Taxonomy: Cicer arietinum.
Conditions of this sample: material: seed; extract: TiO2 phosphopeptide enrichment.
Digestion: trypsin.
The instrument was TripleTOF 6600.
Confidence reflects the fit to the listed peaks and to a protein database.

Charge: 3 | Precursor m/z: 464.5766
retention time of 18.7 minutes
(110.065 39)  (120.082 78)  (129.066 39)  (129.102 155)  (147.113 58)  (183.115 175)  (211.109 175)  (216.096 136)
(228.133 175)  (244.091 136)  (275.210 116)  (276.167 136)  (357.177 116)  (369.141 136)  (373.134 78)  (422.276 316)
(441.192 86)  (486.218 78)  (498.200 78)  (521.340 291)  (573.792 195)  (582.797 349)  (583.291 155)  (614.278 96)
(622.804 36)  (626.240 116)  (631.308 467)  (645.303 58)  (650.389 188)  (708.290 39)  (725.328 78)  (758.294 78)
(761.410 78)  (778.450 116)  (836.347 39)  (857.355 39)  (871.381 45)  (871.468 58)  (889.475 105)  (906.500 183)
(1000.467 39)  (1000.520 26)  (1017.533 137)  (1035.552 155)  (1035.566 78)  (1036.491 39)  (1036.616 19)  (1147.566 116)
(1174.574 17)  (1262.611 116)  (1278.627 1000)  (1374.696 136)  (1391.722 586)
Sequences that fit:
1. LNEEQQEVFKK	99%
Modifications: none
Calculated monoisotopic mass: 1390.7092 Da
Precursor error: -0.9 ppm
Intensity explained: 76%
Bond coverage: 10 of 10
Observed mass: 1390.708 Da
Residues the ladder does not order: none
Fragment assignments:
y1 +K 147.113
y2 +K 275.210
y3 +F 422.276
y4 +V 521.340
y5 +E 650.389
y6 +Q 778.450
y7 +Q 906.500
y8 +E 1035.552
y9²⁺ +E 582.797
y10 +N 1278.627
b2 +LN 228.133
b3 +E 357.177
b4 +E 486.218
b5 +Q 614.278
b7 +QE 871.381
y1-H2O 129.102
y6-NH3 761.410
y7-NH3 889.475
y8-H2O 1017.533
y9-NH3 1147.566
y9-H2O²⁺ 573.792
y10-NH3²⁺ 631.308
b2-NH3 211.109
prec 1391.722
internal-NE-CO 216.096
internal-NE 244.091
internal-NEE 373.134
imm(F) 120.082